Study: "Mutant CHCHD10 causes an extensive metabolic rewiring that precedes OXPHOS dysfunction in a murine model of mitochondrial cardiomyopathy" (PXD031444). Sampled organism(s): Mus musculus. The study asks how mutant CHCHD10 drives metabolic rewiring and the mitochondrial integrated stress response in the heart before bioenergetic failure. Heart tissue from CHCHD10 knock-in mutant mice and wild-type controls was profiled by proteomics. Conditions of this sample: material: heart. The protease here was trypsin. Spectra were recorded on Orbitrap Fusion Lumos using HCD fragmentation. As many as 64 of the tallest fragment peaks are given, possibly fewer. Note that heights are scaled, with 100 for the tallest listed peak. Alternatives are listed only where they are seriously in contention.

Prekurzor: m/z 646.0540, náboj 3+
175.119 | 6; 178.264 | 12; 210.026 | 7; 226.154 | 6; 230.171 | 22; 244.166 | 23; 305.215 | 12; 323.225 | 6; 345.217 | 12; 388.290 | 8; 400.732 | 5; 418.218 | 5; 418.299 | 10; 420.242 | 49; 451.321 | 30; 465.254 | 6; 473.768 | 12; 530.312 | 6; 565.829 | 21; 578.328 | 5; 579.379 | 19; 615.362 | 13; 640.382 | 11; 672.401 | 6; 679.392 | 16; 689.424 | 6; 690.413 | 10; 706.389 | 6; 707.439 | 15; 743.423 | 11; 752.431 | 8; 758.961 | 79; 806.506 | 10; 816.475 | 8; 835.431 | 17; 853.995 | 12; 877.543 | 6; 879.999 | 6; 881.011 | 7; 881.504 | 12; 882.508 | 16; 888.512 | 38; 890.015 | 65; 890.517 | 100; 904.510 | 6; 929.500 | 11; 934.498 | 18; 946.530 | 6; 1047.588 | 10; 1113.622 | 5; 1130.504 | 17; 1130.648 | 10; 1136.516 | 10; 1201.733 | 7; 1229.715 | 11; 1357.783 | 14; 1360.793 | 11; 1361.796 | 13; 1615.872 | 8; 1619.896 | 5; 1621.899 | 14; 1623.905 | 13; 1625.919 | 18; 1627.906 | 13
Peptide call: (+304.21)-DLRQELAVQQK(+304.21)
Est. probability: 99%
Alternative assignments: nothing close
Chemical formula: C72[13C]14H148N20[15N]4O25
Monoisotopic mass: 1935.1399 Da
Backbone bonds with an ion: 8 of 10
Fragment assignments:
ion	m/z
intact tag	305.215
b3²⁺	345.217
b4-NH3²⁺	400.732
b1	420.242
y1	451.321
b5-NH3²⁺	465.254
b5²⁺	473.768
b6²⁺	530.312
b7²⁺	565.829
y2	579.379
b8²⁺	615.362
precursor-NH3³⁺	640.382
b3-NH3	672.401
b9²⁺	679.392
b3	689.424
y3-NH3	690.413
y3	707.439
b10²⁺	743.423
y10²⁺	758.961
y4	806.506
y5	877.543
b5-NH3	929.500
b5	946.530
b7-NH3	1113.622
b7	1130.648
b8	1229.715
b9	1357.783